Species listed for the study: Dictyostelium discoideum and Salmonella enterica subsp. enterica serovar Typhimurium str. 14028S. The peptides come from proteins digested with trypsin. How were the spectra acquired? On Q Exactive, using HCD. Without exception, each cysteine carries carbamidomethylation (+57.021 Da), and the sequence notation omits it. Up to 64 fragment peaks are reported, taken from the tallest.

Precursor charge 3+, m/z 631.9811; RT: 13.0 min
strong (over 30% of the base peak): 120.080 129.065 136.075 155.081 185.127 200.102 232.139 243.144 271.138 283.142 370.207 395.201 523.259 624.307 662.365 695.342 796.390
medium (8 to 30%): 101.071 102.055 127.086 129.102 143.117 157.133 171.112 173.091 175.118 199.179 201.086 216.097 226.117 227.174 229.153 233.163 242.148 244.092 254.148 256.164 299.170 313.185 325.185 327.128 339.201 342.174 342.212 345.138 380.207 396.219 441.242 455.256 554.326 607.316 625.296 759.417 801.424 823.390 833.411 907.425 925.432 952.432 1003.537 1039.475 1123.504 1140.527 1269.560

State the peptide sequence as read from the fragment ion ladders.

The precursor's neutral mass is 1892.921 Da, given m/z 631.9811 and charge 3+.

y series | from C-terminus | start H2O + H+ (19.018):
y1 175.118: +156.100 = R
y2 232.139: +57.021 = G
y3 395.201: +163.062 = Y
y4 523.259: +128.058 = Q
y5 624.307: +101.048 = T
y6 695.342: +71.035 = A
y7 796.390: +101.048 = T
y8 925.432: +129.042 = E
y9 1039.475: +114.043 = N
y10 1140.527: +101.052 = T
y11 1269.560: +129.033 = E
Step from the last y ion to MH+: 624.37 = residues left unassigned

b ladder, read from the N-terminal end, beginning with a proton (1.007):
b(n) 129.065: +128.058 = a gap, perhaps Q, or A + G
b(n) 200.102: +71.037 = A
b(n) 271.138: +71.036 = A
b(n) 370.207: +99.069 = V
b(n) 441.242: +71.035 = A
b(n) 554.326: +113.084 = L/I

Between the cleavages of b 554.326 and y 1269.560, by the precursor mass: 71.05 = A

Result: <128.058>AAVALAETNETATQYGR, incomplete where a mass is shown. L is written for L/I.

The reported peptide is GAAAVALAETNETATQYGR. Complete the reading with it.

128.058 Da is GA, whose residues add up to 128.059.
Its calculated mass is 1892.923 Da, and the precursor gives 1892.921.

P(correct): 99%
Marked peaks:
101.071: a(2)+
102.055: imm E
129.065: b(2)+
136.075: imm Y
143.117: internal AV-CO
155.081: internal TA-H2O
157.133: internal AL-CO
171.112: internal AV
173.091: internal TA
175.118: y(1)+
185.127: internal AL
200.102: b(3)+
201.086: internal AE
216.097: internal TN
232.139: y(2)+
242.148: internal AAV
243.144: a(4)+
244.092: internal NE
256.164: internal ALA
271.138: b(4)+
313.185: internal AAAV
327.128: internal ETN-H2O
342.212: a(5)+
345.138: internal ETN
370.207: b(5)+
395.201: y(3)+
441.242: b(6)+
523.259: y(4)+
554.326: b(7)+
624.307: y(5)+
695.342: y(6)+
796.390: y(7)+
907.425: y(8)-H2O+
925.432: y(8)+
1039.475: y(9)+
1123.504: y(10)-NH3+
1140.527: y(10)+
1269.560: y(11)+